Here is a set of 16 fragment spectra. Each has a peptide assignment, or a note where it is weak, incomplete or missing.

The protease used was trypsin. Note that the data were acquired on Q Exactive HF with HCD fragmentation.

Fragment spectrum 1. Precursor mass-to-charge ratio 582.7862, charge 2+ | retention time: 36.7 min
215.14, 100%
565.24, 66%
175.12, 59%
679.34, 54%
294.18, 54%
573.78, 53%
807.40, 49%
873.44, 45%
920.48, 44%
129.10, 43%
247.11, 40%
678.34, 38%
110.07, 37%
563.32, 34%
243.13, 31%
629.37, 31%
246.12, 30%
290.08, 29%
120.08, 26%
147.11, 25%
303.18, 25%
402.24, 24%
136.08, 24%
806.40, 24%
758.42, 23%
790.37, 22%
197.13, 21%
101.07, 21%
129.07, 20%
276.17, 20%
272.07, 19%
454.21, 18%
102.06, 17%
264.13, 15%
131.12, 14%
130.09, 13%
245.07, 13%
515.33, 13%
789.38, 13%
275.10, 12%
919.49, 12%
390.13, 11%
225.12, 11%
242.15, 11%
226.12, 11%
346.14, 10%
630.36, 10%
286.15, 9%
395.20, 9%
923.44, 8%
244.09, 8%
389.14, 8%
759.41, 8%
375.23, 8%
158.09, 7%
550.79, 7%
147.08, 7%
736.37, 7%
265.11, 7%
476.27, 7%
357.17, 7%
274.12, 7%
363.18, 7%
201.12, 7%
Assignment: QYDENLVQR
Chance of being right: 99%
Annotation: 175.12 y1, 573.78 prec-18^2+, 873.44 y7, 629.37 y5, 303.18 y2, 402.24 y3, 136.08 immonium Y, 758.42 y6, 101.07 a1, 102.06 immonium E, 264.13 a2, 515.33 y4, 275.10 b2-17, 390.13 b3-17, 286.15 y2-17, 389.14 b3-18, 158.09 y1-17, 357.17 internal ENL, 274.12 b2-18

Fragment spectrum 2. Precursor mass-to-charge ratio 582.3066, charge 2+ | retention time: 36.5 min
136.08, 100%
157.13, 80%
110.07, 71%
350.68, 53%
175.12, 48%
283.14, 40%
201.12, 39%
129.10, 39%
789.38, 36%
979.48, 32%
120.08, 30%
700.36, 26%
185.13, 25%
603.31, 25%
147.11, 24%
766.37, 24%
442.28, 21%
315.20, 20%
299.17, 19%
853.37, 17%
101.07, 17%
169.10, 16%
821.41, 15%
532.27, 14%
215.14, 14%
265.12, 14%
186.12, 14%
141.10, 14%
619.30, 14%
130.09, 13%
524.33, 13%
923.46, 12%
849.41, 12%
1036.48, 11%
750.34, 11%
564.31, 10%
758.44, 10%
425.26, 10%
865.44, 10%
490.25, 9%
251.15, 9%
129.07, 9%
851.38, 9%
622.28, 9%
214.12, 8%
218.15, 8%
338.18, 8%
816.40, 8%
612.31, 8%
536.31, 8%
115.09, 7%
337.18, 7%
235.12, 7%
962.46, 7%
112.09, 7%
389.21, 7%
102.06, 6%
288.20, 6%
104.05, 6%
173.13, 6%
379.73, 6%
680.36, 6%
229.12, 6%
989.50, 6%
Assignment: AINVSDQVPAK with a sodium ion in place of a proton (+21.982 Da); the site is not settled
Chance of being right: 90%
Annotation: 157.13 a2, 201.12 y2-17, 129.10 y1-18, 979.48 y9, 185.13 b2, 147.11 y1, 766.37 y7, 315.20 y3, 299.17 b3, 101.07 immonium Q, 130.09 y1-17, 849.41 b8, 750.34 b7, 865.44 y8, 490.25 y9^2+, 622.28 b6, 218.15 y2, 962.46 y9-17

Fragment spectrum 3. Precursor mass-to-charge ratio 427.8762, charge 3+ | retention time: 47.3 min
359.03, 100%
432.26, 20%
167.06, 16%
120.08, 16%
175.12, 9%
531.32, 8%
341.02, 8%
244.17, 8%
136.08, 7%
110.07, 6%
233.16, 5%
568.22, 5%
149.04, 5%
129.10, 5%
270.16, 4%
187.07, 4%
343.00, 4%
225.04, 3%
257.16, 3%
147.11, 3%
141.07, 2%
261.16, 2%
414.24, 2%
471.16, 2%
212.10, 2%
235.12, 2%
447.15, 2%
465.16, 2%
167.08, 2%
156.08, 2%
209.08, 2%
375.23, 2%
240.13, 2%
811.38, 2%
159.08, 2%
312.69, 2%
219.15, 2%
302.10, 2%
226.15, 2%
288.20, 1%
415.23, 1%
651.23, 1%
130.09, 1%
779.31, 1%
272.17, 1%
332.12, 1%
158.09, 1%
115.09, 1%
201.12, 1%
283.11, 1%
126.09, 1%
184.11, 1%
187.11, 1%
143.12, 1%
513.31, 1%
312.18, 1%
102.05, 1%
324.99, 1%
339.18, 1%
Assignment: ADEGYDVVGTVR at M+1
Chance of being right: 99%
Annotation: 432.26 y4, 175.12 y1, 531.32 y5, 136.08 immonium Y, 187.07 b2, 257.16 y2-17, 414.24 y4-18, 465.16 internal DEGY, 375.23 y3, 159.08 a2, 302.10 internal DEG, 415.23 y4-17, 158.09 y1-17, 513.31 y5-18, 102.05 immonium E

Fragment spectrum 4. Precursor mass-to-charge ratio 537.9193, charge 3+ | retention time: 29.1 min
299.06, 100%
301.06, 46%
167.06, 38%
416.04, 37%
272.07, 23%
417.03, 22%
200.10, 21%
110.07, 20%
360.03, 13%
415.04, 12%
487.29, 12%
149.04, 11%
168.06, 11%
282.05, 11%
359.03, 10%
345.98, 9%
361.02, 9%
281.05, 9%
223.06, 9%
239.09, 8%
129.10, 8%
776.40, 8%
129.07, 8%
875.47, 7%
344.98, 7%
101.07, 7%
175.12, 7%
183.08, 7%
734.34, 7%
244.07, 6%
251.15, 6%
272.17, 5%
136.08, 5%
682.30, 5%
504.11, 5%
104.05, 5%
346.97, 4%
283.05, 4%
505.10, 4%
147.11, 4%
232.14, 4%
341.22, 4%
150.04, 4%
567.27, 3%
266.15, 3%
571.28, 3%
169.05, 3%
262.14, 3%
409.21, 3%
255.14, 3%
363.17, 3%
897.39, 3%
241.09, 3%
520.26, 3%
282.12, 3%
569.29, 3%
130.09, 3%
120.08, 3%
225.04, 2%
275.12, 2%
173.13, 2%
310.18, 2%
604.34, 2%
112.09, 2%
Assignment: KDLETQSQDGTFDK
Chance of being right: 85%
Annotation: 129.10 y1-18, 101.07 immonium Q, 682.30 y6, 147.11 y1, 567.27 y5, 262.14 y2, 409.21 y3, 897.39 y8, 569.29 b5-18, 130.09 y1-17, 120.08 immonium F

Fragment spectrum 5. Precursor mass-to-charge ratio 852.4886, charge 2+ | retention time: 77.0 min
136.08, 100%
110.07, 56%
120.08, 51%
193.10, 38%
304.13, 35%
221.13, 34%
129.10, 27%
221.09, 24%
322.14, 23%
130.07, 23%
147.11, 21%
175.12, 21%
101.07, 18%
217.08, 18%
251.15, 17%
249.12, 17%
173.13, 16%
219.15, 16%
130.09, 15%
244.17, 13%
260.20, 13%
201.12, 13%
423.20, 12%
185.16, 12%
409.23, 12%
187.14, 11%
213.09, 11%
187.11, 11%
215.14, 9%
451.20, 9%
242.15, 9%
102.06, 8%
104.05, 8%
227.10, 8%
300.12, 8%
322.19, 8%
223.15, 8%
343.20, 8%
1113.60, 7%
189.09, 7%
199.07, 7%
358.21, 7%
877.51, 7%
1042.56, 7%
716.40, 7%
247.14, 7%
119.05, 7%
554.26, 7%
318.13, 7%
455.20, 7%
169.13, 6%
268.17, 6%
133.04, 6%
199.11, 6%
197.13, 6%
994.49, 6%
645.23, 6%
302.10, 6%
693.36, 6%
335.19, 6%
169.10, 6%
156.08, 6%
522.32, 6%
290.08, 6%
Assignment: TLQIEEILELLPHR
Chance of being right: 60%
Annotation: 110.07 immonium H, 175.12 y1, 101.07 immonium Q, 409.23 y3, 187.14 a2, 215.14 b2, 102.06 immonium E, 343.20 b3, 877.51 y7, 197.13 b2-18, 522.32 y4

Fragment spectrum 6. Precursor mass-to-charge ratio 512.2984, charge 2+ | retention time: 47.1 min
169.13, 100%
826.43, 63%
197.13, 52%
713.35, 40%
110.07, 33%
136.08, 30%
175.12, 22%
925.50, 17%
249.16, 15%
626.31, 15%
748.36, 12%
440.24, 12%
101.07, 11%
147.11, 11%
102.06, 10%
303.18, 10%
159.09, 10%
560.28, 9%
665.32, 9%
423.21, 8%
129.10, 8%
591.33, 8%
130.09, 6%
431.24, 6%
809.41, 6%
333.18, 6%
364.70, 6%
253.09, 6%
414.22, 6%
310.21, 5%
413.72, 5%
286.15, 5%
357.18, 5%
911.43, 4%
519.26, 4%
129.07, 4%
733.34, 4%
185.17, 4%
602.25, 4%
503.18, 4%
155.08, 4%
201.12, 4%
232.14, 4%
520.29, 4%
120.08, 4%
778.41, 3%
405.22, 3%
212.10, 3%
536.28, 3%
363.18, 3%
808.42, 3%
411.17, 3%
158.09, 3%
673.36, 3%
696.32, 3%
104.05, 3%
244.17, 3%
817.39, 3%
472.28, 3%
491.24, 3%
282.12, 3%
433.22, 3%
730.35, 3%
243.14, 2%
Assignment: HN(deam)GIIELVK
Chance of being right: 65%
Annotation: 110.07 immonium H, 147.11 y1, 102.06 immonium E, 665.32 b6, 129.10 y1-18, 130.09 y1-17, 253.09 b2, 519.26 b5-17, 778.41 b7, 212.10 b4^2+, 536.28 b5, 282.12 a3

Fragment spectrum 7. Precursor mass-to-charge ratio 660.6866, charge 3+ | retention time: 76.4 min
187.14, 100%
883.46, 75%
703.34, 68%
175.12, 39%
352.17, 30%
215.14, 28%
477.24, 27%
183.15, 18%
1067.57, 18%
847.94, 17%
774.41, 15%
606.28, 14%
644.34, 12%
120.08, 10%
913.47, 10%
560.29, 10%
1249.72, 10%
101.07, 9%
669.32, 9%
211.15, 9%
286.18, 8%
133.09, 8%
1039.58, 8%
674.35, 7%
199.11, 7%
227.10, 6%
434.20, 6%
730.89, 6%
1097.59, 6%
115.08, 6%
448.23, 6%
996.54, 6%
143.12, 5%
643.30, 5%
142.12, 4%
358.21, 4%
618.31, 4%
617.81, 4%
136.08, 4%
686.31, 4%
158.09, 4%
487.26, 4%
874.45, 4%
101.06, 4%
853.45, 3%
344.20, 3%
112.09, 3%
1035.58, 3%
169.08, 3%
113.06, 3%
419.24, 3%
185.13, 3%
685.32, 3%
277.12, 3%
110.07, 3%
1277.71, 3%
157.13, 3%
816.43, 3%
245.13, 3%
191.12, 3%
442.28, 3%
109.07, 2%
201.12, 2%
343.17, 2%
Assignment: TIAFSLLDLAPIPEGSSAR + a sodium ion in place of a proton (+21.982 Da) (site open)
Chance of being right: 90%
Annotation: 187.14 a2, 883.46 b8, 703.34 y7, 175.12 y1, 352.17 y7^2+, 215.14 b2, 477.24 y5, 183.15 internal PI-28, 1067.57 b10, 847.94 y16^2+, 774.41 y15^2+, 606.28 y6, 120.08 immonium F, 913.47 y9, 1249.72 a12, 211.15 internal PI, 286.18 b3, 1039.58 a10, 674.35 y13^2+, 199.11 internal PE-28, 227.10 internal PE, 730.89 y14^2+, 1097.59 y11, 448.23 y9-18^2+, 996.54 b9, 618.31 y12^2+ isotope, 617.81 y12^2+, 686.31 y7-17, 158.09 y1-17, 874.45 y17-18^2+, 112.09 immonium R-17, 185.13 internal IA, 685.32 y7-18, 1277.71 b12, 157.13 internal IA-28, 816.43 y8, 201.12 internal SL, 343.17 y7-18^2+

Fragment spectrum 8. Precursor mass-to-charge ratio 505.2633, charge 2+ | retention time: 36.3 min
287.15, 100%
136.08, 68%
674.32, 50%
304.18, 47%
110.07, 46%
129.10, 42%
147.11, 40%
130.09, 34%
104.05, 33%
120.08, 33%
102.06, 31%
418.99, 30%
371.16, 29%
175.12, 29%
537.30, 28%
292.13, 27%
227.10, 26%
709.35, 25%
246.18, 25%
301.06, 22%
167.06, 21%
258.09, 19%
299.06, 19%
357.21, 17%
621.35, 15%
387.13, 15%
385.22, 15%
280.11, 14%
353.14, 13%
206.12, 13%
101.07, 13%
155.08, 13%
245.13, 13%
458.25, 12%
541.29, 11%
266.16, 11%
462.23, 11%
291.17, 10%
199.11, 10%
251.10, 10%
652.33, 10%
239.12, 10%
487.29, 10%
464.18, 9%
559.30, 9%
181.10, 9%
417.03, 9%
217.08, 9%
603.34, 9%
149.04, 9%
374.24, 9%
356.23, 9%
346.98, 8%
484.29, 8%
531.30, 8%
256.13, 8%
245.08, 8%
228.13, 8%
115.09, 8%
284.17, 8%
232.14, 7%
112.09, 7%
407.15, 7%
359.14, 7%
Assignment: GSMLHVTHK
Chance of being right: 90%
Annotation: 110.07 immonium H, 129.10 y1-18, 147.11 y1, 130.09 y1-17, 104.05 immonium M, 258.09 b3-18, 621.35 y5, 385.22 y3, 266.16 y2-18, 603.34 y5-18, 484.29 y4, 284.17 y2

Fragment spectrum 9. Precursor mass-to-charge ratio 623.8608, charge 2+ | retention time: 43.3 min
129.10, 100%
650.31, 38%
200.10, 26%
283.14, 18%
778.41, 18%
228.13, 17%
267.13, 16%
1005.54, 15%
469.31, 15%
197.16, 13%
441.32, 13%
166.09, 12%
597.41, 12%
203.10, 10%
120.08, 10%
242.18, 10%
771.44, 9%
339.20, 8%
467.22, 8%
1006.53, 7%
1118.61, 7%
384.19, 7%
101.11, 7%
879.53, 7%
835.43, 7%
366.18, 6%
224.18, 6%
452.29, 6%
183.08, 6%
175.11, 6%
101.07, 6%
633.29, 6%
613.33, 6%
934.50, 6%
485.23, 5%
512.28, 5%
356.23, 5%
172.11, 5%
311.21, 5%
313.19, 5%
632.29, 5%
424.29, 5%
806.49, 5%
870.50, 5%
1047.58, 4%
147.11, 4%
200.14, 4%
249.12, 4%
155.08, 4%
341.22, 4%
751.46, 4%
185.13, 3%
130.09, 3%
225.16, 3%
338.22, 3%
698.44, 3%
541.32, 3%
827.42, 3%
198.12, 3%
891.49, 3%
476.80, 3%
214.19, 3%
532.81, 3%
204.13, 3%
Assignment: KLNIKPGQTTF
Chance of being right: 99%
Annotation: 650.31 y6, 283.14 internal PGQ, 778.41 y7, 267.13 y2, 1005.54 y9, 469.31 b4, 441.32 a4, 166.09 y1, 597.41 b5, 120.08 immonium F, 242.18 b2, 339.20 b3-17, 1118.61 y10, 384.19 internal PGQT, 101.11 a1, 879.53 b8, 224.18 b2-18, 452.29 b4-17, 101.07 immonium Q, 633.29 y6-17, 485.23 internal PGQTT, 356.23 b3, 632.29 y6-18, 249.12 y2-18, 341.22 internal LNI, 225.16 b2-17, 338.22 b3-18, 541.32 b10^2+, 891.49 y8, 214.19 a2, 532.81 b10-17^2+

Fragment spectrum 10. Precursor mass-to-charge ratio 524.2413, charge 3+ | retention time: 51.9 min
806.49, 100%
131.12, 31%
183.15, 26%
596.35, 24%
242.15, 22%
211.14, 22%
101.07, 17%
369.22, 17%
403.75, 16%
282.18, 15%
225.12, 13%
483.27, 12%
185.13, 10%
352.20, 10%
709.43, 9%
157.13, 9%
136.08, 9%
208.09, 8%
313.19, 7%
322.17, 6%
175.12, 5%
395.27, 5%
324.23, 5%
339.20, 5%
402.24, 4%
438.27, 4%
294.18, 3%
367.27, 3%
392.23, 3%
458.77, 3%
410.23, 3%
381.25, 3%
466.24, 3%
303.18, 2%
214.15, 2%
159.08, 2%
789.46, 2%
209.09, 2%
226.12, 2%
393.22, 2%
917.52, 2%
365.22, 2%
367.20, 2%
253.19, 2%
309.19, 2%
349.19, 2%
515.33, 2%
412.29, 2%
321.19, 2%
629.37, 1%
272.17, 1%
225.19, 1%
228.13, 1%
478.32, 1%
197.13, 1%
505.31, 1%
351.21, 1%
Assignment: DAYGQYDENLVQR
Chance of being right: 80%
Annotation: 101.07 immonium Q, 136.08 immonium Y, 175.12 y1, 402.24 y3, 303.18 y2, 159.08 a2, 515.33 y4, 629.37 y5

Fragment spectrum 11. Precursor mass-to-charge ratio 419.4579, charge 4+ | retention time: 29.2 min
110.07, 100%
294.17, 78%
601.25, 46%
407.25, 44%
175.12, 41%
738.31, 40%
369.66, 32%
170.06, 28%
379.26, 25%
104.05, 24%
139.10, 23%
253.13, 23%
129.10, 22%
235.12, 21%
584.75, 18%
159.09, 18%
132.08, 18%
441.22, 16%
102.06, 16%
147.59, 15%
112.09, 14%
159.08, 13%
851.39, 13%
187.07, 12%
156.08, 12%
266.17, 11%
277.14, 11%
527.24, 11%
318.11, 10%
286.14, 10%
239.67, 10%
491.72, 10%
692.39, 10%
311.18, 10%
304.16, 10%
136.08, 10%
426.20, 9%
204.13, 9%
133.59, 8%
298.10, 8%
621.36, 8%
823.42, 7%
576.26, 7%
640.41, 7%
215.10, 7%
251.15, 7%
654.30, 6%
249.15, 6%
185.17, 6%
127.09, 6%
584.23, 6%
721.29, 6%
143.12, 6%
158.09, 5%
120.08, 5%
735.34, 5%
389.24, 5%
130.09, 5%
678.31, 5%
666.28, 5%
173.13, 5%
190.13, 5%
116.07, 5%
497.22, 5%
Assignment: RHIVDAMLHC(cam)HER at M+1
Chance of being right: 99%
Annotation: 110.07 immonium H, 294.17 b2, 601.25 y4, 407.25 b3, 175.12 y1, 738.31 y5, 369.66 y5^2+, 379.26 a3, 104.05 immonium M, 584.75 y9^2+, 441.22 y3, 102.06 immonium E, 147.59 b2^2+, 112.09 immonium R-17, 159.08 internal DA-28, 851.39 y6, 187.07 internal DA, 266.17 a2, 277.14 b2-17, 527.24 y8^2+, 318.11 internal DAM, 286.14 internal VDA, 491.72 y7^2+, 692.39 b6, 311.18 b5^2+, 304.16 y2, 426.20 y6^2+, 204.13 b3^2+, 298.10 internal HC(cam), 823.42 b7, 215.10 internal VD, 251.15 internal HI, 584.23 y4-17, 721.29 y5-17, 158.09 y1-17, 389.24 b3-18

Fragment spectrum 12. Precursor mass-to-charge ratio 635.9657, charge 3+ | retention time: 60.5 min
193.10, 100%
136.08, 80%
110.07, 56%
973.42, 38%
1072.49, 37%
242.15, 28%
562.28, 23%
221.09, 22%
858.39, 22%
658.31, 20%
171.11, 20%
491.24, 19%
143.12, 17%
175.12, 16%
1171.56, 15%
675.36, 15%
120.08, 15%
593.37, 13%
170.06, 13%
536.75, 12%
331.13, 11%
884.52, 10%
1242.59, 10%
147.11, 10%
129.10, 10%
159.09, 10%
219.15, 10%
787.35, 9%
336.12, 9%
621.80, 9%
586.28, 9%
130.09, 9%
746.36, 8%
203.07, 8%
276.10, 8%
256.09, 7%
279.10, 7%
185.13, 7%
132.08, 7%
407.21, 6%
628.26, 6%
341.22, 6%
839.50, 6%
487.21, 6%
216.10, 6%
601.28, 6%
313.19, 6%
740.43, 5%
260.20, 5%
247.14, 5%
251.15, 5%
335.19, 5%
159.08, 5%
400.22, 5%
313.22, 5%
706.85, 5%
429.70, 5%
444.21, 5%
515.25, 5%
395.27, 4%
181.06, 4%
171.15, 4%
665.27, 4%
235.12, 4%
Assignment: GYDSAGLAVVDAEGH(cam)MTR
Chance of being right: 75%
Annotation: 193.10 a2, 136.08 immonium Y, 110.07 immonium H, 973.42 y8, 1072.49 y9, 242.15 internal AGL, 221.09 b2, 858.39 y7, 658.31 y5, 171.11 internal GL, 143.12 internal GL-28, 175.12 y1, 1171.56 y10, 536.75 y9^2+, 331.13 internal DSAG, 1242.59 y11, 787.35 y6, 336.12 b3, 621.80 y11^2+, 586.28 y10^2+, 203.07 internal DS, 279.10 internal YD, 185.13 internal LA, 407.21 y3, 341.22 internal GLAV, 487.21 y8^2+, 216.10 internal SAG, 313.19 internal AGLA, 159.08 internal SA, 706.85 y13^2+, 429.70 y7^2+

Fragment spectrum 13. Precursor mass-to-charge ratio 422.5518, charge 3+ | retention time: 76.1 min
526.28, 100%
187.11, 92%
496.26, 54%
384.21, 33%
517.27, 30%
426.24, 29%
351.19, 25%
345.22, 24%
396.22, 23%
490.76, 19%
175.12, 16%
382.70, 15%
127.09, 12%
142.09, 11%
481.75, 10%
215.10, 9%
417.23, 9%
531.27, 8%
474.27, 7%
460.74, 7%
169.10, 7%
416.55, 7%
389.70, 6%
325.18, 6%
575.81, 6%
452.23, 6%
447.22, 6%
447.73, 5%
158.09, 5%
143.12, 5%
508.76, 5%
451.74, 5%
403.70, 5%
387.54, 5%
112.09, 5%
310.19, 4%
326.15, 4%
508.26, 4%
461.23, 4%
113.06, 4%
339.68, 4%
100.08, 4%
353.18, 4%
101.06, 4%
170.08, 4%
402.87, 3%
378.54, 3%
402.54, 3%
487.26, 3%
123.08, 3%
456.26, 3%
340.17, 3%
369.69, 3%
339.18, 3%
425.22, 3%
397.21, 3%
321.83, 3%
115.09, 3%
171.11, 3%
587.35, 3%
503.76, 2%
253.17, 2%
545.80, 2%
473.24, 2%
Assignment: no peptide assigned

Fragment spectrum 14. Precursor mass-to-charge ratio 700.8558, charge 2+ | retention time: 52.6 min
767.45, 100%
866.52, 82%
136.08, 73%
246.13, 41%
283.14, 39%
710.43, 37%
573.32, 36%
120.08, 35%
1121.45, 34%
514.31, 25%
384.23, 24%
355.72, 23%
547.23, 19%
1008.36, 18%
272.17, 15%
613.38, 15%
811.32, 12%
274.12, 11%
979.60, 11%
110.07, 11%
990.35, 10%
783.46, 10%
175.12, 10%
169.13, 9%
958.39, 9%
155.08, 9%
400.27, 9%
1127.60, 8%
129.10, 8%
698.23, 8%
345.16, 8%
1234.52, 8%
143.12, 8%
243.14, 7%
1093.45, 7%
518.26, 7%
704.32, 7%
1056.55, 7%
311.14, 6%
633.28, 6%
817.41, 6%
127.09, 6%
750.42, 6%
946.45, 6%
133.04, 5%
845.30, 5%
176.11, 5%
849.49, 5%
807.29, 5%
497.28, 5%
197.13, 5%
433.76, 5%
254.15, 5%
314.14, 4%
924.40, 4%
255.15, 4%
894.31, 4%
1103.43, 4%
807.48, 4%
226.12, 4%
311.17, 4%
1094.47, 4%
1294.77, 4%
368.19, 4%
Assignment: AVGNLELAN(deam)DEVR
Chance of being right: 75%
Annotation: 175.12 y1, 143.12 a2, 518.26 y4, 704.32 y6, 633.28 y5, 817.41 y7, 750.42 b8-18, 946.45 y8

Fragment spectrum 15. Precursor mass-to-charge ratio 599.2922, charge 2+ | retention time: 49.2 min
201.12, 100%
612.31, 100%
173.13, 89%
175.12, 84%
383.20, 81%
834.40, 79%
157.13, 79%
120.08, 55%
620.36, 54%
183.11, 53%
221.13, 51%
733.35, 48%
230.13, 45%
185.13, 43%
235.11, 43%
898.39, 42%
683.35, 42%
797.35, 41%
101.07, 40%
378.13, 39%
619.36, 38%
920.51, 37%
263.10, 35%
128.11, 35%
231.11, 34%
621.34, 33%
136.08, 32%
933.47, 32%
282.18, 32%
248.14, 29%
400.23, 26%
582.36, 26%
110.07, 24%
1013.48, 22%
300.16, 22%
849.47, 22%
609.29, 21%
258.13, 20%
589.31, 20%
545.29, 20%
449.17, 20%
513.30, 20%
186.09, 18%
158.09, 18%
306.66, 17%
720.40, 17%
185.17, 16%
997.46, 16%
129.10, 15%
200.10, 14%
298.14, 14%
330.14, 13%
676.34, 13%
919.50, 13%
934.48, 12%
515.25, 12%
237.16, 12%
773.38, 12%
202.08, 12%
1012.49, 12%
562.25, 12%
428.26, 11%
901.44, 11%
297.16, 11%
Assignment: VTVTGMGM(ox)VMR
Chance of being right: 60%
Alternative assignments: VTVTGMGMVM(ox)R, probability 35%
Annotation under the best match: 201.12 b2, 173.13 a2, 175.12 y1, 834.40 y8-64, 183.11 b2-18, 733.35 y7-64, 898.39 y8, 797.35 y7, 933.47 y9-64, 282.18 b3-18, 609.29 y5, 589.31 b6, 545.29 y5-64, 158.09 y1-17, 997.46 y9

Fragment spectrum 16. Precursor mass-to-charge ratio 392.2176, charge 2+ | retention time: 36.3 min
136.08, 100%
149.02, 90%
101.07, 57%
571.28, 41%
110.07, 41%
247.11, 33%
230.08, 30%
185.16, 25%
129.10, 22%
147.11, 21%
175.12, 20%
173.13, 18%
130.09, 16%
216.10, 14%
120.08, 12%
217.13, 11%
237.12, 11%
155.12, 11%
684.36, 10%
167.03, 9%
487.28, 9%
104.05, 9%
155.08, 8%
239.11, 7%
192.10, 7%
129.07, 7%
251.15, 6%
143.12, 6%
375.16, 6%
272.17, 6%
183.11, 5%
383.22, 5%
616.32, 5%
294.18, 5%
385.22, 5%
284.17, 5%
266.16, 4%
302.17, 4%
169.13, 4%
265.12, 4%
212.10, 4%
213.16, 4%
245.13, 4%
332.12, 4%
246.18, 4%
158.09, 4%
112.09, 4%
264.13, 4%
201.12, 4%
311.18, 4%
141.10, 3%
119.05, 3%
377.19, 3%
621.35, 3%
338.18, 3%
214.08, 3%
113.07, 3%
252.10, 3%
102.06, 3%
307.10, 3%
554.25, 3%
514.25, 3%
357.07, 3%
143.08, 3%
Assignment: VLGMAHR
Chance of being right: 85%
Annotation: 571.28 y5, 110.07 immonium H, 185.16 a2, 175.12 y1, 684.36 y6, 104.05 immonium M, 383.22 y3, 213.16 b2, 158.09 y1-17, 112.09 immonium R-17, 554.25 y5-17, 514.25 y4